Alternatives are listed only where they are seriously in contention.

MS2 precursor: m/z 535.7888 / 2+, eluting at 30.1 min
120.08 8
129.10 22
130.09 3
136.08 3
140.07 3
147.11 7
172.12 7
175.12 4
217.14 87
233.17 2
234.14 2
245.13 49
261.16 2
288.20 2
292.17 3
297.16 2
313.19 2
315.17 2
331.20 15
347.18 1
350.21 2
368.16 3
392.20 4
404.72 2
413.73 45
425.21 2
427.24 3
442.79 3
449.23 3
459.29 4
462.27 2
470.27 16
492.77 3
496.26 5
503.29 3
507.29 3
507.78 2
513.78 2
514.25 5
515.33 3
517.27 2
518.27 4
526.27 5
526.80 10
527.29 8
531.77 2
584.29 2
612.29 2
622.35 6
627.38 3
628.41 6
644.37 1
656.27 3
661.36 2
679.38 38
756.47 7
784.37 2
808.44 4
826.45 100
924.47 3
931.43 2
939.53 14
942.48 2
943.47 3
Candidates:
1. MLFGYKPSK - 99%
PTMs: none
Calculated monoisotopic mass: 1069.5630 Da
Error: +0.0 ppm
Share of listed intensity explained: 80%
Bond coverage: 8 of 8
Observed mass: 1069.563 Da
Stretches of unproven order: none
Marked peaks:
immonium F	120.08
y1-H2O	129.10
y1-NH3	130.09
immonium Y	136.08
y1	147.11
a2	217.14
LF-CO internal	233.17
y2	234.14
b2	245.13
LF internal	261.16
YK internal	292.17
y3-H2O	313.19
y3	331.20
FGY internal	368.16
b3	392.20
y7-H2O++	404.72
y7++	413.73
b4	449.23
y4	459.29
y8++	470.27
FGYK internal	496.26
a5	584.29
b5	612.29
y5	622.35
y6-H2O	661.36
y6	679.38
y7-H2O	808.44
y7	826.45
b8	924.47
y8	939.53

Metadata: Sample conditions: run type: standard. Fragment ions were generated by HCD. Sample: chemically synthesised peptides.